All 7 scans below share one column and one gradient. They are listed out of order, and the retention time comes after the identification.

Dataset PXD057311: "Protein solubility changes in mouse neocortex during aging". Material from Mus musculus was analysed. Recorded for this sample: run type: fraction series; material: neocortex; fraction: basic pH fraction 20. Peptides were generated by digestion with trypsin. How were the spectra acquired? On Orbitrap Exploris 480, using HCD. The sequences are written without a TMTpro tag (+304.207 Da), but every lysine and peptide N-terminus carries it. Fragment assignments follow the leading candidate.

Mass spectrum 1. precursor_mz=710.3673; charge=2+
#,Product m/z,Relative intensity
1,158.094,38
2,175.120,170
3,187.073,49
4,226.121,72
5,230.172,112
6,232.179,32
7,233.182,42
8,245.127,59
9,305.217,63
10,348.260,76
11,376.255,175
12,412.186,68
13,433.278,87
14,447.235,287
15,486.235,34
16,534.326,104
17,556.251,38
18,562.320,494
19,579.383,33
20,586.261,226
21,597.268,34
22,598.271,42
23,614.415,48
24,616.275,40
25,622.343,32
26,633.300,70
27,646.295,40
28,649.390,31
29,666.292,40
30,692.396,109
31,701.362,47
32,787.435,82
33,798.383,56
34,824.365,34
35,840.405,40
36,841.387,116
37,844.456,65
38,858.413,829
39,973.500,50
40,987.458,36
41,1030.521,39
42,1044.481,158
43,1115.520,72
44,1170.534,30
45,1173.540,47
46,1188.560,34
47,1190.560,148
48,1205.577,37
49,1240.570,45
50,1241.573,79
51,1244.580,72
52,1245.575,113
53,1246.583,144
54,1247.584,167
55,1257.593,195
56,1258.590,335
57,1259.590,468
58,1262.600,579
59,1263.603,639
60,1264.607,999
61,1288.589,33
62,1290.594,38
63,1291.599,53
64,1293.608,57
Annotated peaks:
y1 +R	175.120
y4 +GQS	447.235
y6 +GE	633.300
y8 +PQ	858.413
y9 +E	987.458
y10 +G	1044.481
b1 +A	376.255
b2 +G	433.278
b3 +E	562.320
b5 +PQ	787.435
b6 +G	844.456
b7 +E	973.500
b8 +G	1030.521
y1-NH3	158.094
y2-NH3	245.127
y6-NH3	616.275
y8-H2O	840.405
y8-NH3	841.387
a1	348.260
a3	534.326
p-H2O^2	701.362
GEPQ internal	412.186
PQGEGQ internal	597.268
whole tag	305.217
Peptide matches:
1. AGEPQGEGQSR 99%
Elution time: 11.9 minutes

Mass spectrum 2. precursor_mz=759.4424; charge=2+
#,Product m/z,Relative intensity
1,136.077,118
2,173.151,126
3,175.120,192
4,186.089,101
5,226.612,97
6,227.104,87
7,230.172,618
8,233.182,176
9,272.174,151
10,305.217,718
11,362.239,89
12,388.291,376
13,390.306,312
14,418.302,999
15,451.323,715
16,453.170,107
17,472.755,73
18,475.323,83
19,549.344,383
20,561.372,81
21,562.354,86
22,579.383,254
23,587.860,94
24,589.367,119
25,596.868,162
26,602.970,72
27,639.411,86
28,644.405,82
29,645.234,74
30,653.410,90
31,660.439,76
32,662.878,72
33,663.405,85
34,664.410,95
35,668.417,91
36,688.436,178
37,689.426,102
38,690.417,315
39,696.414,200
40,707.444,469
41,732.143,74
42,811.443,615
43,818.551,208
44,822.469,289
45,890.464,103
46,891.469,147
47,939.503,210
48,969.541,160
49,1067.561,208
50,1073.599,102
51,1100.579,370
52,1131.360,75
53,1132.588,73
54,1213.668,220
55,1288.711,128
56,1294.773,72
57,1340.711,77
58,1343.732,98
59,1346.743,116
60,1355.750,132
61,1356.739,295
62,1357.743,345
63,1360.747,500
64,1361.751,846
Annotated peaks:
y1 +K	451.323
y2 +Q	579.383
y3 +Q	707.444
y4 +D	822.469
y5 +F	969.541
y6 +M	1100.579
b1 +L	418.302
b2 +M	549.344
b3 +F	696.414
b4 +D	811.443
b5 +Q	939.503
b6 +Q	1067.561
y2-H2O	561.372
y2-NH3	562.354
y3-NH3	690.417
a1	390.306
a3	668.417
whole tag	305.217
Peptide matches:
1. LMFDQQK 99%
Elution time: 83.1 minutes

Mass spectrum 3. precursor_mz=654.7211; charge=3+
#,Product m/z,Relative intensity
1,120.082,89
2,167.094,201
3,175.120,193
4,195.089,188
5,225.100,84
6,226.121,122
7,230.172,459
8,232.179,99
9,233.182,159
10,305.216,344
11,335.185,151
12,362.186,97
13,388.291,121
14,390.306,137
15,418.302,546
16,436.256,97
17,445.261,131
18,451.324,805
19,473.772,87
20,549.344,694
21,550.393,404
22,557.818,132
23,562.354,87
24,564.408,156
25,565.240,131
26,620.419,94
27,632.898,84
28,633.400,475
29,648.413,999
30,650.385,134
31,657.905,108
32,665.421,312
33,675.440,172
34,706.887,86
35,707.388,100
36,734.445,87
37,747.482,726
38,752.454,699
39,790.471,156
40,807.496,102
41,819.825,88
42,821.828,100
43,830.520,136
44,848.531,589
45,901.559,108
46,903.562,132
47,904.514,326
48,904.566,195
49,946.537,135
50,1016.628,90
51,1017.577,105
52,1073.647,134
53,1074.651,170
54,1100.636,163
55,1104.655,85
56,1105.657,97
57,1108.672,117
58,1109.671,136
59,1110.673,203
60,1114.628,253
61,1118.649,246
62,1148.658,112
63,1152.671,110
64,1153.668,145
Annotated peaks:
y1 +K	451.324
y2 +V	550.393
y3 +D	665.421
y4 +S	752.454
y5^2 +H	445.261
y6 +G	946.537
y6^2	473.772
y7 +A	1017.577
y8 +P	1114.628
y8^2	557.818
b1 +L	418.302
b2 +M	549.344
b3 +V	648.413
b4 +V	747.482
b5 +T	848.531
b7 +PA	1016.628
b8 +G	1073.647
b11^2 +HSD	706.887
y4-H2O	734.445
y5-H2O^2	436.256
b5-H2O	830.520
a1	390.306
a3	620.419
GH-CO internal	167.094
GH internal	195.089
HS internal	225.100
PAG internal	226.121
PAGHSD internal	565.240
whole tag	305.216
b11^2 isotope	707.388
b8 isotope	1074.651
Peptide matches:
1. LMVVTPAGHSDVK 99%
Elution time: 77.7 minutes

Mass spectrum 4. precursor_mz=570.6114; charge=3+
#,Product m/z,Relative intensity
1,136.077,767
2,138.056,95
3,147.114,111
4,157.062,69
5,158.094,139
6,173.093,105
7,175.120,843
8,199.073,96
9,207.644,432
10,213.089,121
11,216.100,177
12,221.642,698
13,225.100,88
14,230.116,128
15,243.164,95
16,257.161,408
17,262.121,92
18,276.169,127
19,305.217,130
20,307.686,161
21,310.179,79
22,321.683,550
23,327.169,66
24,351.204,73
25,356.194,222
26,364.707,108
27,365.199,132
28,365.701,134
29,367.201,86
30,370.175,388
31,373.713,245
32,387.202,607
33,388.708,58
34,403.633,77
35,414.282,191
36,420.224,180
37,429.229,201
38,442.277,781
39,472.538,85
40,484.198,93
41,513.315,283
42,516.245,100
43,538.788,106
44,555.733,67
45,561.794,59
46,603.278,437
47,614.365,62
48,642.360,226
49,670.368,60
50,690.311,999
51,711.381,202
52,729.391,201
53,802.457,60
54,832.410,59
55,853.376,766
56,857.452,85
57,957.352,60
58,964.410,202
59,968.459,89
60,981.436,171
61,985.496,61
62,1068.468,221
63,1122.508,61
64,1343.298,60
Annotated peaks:
y1 +R	175.120
y3 +PD	387.202
y4 +E	516.245
y5 +S	603.278
y6 +S	690.311
y7 +Y	853.376
y8 +Q	981.436
y9 +S	1068.468
b1 +H	442.277
b1^2	221.642
b2 +A	513.315
b2^2	257.161
b3 +E	642.360
b3^2	321.683
b4 +S	729.391
b4^2	365.199
b5 +Q	857.452
b5^2	429.229
y1-NH3	158.094
y3-NH3	370.175
y8-NH3	964.410
b4-H2O	711.381
b4-H2O^2	356.194
b5-H2O^2	420.224
a1	414.282
a3	614.365
PD internal	213.089
SQ internal	216.100
imm Y	136.077
whole tag	305.217
Peptide matches:
1. HAESQYSSEPDR 99%
Elution time: 12.4 minutes

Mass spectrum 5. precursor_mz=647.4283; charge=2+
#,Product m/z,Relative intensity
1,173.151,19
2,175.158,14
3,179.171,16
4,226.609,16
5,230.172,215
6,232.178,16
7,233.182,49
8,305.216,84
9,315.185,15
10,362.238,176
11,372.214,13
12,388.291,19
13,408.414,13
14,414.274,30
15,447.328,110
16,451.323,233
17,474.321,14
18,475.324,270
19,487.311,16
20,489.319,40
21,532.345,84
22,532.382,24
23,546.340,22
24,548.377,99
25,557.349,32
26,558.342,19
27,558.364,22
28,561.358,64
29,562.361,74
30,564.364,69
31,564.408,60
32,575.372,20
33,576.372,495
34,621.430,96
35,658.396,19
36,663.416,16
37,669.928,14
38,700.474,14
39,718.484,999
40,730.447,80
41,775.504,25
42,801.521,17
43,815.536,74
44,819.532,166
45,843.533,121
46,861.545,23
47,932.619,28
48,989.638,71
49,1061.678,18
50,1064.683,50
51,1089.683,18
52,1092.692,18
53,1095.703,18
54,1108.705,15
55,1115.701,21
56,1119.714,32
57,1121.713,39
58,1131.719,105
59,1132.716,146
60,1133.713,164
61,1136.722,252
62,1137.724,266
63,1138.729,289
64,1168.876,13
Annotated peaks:
y1 +K	451.323
y2 +L	564.408
y3 +G	621.430
y4 +P	718.484
y5 +T	819.532
y6 +L	932.619
b1 +G	362.238
b2 +L	475.324
b3 +T	576.372
b5 +PG	730.447
b6 +L	843.533
y4-H2O	700.474
y5-H2O	801.521
b3-H2O	558.364
a2	447.328
a3	548.377
a6	815.536
whole tag	305.216
Peptide matches:
1. GLTPGLK 99%
Elution time: 69.6 minutes

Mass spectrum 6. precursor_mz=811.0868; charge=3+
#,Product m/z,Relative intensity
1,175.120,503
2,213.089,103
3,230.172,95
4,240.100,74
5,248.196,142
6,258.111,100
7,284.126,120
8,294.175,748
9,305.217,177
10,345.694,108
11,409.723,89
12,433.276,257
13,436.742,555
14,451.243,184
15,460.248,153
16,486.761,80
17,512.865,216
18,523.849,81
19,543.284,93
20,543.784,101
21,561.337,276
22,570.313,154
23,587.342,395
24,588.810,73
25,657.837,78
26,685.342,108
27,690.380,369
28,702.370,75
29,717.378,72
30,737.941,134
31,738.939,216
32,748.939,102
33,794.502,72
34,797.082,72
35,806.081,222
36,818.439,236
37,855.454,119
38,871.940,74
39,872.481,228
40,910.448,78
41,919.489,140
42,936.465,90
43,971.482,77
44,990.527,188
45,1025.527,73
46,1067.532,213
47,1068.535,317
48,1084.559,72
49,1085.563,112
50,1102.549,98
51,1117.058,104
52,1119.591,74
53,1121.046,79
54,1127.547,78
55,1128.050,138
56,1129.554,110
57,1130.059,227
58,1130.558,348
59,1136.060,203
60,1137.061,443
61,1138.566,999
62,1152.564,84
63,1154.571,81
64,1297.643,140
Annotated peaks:
y1 +R	175.120
y4 +QQR	587.342
y4^2	294.175
y5 +D	702.370
y7 +AV	872.481
y7^2	436.742
y9 +PD	1084.559
b1 +Q	433.276
b2 +Q	561.337
b3 +E	690.380
b4 +Q	818.439
b5 +T	919.489
b6 +A	990.527
y4-NH3	570.313
y5-NH3	685.342
y7-NH3	855.454
y9-NH3	1067.532
y10-NH3	1138.566
PD internal	213.089
QE-H2O internal	240.100
QE internal	258.111
APD internal	284.126
whole tag	305.217
Peptide matches:
1. QQEQTAQGTAPDAVDQQRR 99%
Elution time: 16.9 minutes

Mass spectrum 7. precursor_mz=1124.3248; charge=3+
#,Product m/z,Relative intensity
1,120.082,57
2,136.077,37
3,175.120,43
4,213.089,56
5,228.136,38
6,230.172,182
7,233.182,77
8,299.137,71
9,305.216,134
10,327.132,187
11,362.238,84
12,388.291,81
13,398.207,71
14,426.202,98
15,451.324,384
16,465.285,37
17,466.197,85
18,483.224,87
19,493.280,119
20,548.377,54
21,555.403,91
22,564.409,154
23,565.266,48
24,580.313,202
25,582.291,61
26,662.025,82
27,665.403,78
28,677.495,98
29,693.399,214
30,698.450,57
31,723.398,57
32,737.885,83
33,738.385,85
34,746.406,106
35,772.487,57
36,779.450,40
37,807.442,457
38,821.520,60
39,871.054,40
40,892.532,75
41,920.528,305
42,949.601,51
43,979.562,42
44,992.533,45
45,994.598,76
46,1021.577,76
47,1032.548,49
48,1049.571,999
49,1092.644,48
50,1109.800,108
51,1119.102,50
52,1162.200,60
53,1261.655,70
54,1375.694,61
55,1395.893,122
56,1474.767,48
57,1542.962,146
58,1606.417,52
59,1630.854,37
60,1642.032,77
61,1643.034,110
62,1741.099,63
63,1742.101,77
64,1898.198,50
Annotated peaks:
y1 +K	451.324
y2 +I	564.409
y3 +L	677.495
y4 +K	1109.800
y4^2	555.403
y7 +GND	1395.893
y7^2	698.450
y8 +F	1542.962
y9 +V	1642.032
y9^2	821.520
y10 +V	1741.099
y10^2	871.054
b1 +G	362.238
b2 +M	493.280
b3 +S	580.313
b4 +L	693.399
b5 +N	807.442
b6 +L	920.528
b7 +E	1049.571
b9 +PD	1261.655
b10 +N	1375.694
b11 +V	1474.767
b13 +GV	1630.854
b7-NH3	1032.548
a2	465.285
a4	665.403
a5	779.450
a6	892.532
a7	1021.577
PD internal	213.089
LN internal	228.136
PDN internal	327.132
PDNV internal	426.202
PDNVG internal	483.224
PDNVGV internal	582.291
imm F	120.082
whole tag	305.216
y9 isotope	1643.034
y10 isotope	1742.101
Peptide matches:
1. GMSLNLEPDNVGVVVFGNDKLIK 99%
Elution time: 92.3 minutes